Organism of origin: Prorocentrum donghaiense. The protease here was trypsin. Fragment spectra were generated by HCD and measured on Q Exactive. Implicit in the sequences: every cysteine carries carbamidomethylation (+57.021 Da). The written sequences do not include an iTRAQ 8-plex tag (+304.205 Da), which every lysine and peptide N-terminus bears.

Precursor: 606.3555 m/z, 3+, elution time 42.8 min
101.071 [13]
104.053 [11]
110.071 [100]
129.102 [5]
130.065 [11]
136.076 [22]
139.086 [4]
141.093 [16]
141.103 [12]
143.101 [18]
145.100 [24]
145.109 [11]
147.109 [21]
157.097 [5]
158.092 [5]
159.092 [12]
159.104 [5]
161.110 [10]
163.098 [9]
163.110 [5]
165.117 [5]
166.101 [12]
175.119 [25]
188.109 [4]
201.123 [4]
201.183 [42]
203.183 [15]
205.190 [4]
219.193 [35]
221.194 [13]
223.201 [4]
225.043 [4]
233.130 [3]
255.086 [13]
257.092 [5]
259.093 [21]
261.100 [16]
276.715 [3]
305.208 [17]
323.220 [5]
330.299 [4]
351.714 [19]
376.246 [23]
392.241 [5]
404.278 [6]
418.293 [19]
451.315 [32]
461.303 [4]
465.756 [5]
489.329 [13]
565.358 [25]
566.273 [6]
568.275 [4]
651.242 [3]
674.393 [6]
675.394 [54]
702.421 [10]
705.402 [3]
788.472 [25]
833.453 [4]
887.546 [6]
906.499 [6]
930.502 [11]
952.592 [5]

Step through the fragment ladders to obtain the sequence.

Neutral precursor mass: 1816.045 Da, from m/z 606.3555 at charge 3+.

y series, C-terminal residue first, counted from water plus a proton (19.018):
y1 451.315: +432.297 = K(+304.21)
y2 565.358: +114.043 = N
y3 702.421: +137.063 = H
y4 833.453: +131.032 = M
y5 930.502: +97.049 = P
Mass difference, last y ion to MH+: 886.55 = an open gap

b ions read from the N-terminal end; the starting point is a proton (1.007):
b1 376.246: +375.239 = A with the terminal +304.21
b2 489.329: +113.083 = L/I
b 675.394: +186.065 = possibly W, or A + D, or E + G
b 788.472: +113.078 = L/I
b 887.546: +99.074 = V

These singly charged ions give only part of the sequence: AL[186.065]LVPMHNK. Any L could be I.

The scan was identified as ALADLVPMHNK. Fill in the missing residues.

186.065 Da is AD, whose residues add up to 186.064.
Peptide mass: 1816.049 Da (calculated).

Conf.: confident
Fragment matches: y1 at 451.315, y2 at 565.358, y3 at 702.421, y3^2+ at 351.714, y4 at 833.453, y5 at 930.502, y5^2+ at 465.756, b1 at 376.246, b2 at 489.329, b4 at 675.394, b5 at 788.472, b6 at 887.546, Imm-M at 104.053, Imm-H at 110.071, tag ion at 305.208